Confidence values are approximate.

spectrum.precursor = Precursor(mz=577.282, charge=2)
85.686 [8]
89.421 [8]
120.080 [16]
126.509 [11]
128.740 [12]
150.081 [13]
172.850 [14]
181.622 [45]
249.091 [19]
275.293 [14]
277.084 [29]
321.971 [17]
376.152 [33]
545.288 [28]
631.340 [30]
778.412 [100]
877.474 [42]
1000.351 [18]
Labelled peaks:
631.340,y5
778.412,y6 +F
877.474,y7 +V
277.084,b2 +M[Oxidation]E
376.152,b3 +V
249.091,a2
120.080,Imm-F
Leading candidate: M[Oxidation]EVFDEVLR (confidence 90%)
PTMs: oxidation on M1; Formula: C50H80N12O17S; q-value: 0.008; Precursor neutral mass: 1152.549 Da

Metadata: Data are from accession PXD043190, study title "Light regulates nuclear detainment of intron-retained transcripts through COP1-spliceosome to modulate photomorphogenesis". The origin of the sample is Arabidopsis thaliana. enzyme=trypsin. Acquisition details: instrument Orbitrap Fusion, fragmentation HCD.